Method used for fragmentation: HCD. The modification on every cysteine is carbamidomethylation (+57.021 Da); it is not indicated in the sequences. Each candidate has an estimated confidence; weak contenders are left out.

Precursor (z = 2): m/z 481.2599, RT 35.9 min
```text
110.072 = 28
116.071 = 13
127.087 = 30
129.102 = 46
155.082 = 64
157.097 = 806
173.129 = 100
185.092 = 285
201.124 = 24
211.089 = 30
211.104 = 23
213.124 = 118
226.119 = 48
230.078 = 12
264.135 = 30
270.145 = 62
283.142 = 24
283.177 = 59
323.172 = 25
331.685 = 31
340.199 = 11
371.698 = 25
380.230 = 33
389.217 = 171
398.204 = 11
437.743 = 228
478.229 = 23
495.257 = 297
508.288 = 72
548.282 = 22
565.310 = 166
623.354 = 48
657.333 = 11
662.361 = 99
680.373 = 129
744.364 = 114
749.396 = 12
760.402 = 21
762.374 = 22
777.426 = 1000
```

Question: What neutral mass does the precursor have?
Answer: 960.505 Da. Working: subtract the proton mass 1.00728 from the m/z, then multiply by 2.

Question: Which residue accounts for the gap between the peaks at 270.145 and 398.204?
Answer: The match is glutamine (Q): gap 128.059, residue mass 128.059.

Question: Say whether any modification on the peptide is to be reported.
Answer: No modifications to list.

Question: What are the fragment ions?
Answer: {"y_1": 116.071, "y_2": 213.124, "y_3": 270.145, "y_4": 398.204, "y_5": 495.257, "y_6": 623.354, "y_7": 680.373, "y_8": 777.426, "y_8(2+)": 389.217, "y_9(2+)": 437.743, "b_2": 185.092, "b_8": 749.396, "y_5-NH3": 478.229, "y_8-NH3": 760.402, "b_3-H2O": 264.135, "a_2": 157.097, "PG-CO internal": 127.087, "PG internal": 155.082, "PQ internal": 226.119, "PQG internal": 283.142, "PGK internal": 283.177, "PPGK internal": 380.230, "PGKPQ internal": 508.288, "PGKPQG internal": 565.310}

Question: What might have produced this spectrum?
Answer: SPPGKPQGPP
P(correct): 0.99